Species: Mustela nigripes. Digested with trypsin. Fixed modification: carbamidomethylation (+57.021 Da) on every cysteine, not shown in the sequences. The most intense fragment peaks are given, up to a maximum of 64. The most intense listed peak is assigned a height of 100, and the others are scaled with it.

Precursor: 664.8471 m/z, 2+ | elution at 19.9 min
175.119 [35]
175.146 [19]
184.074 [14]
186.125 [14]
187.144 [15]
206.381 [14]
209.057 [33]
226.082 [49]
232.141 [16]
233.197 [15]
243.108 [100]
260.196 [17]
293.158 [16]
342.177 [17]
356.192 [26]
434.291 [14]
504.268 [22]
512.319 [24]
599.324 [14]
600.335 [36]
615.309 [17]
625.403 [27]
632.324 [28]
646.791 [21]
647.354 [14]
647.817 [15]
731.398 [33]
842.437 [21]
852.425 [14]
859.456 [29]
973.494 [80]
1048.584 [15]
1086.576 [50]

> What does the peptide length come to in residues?
11 amino acid residues.

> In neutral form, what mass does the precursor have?
A neutral mass of 1327.680 Da follows from (m/z − 1.00728) × 2.

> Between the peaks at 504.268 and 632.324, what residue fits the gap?
The observed gap, 128.056, agrees with the residue mass of glutamine (Q), 128.059.

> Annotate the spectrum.
260.196 -> y2, 504.268 -> y4, 632.324 -> y5, 731.398 -> y6, 859.456 -> y7, 973.494 -> y8, 1086.576 -> y9, 243.108 -> b2, 356.192 -> b3, 226.082 -> b2-17, 342.177 -> internal-NQV

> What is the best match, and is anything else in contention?
- NQLNQVQDELK (0.99)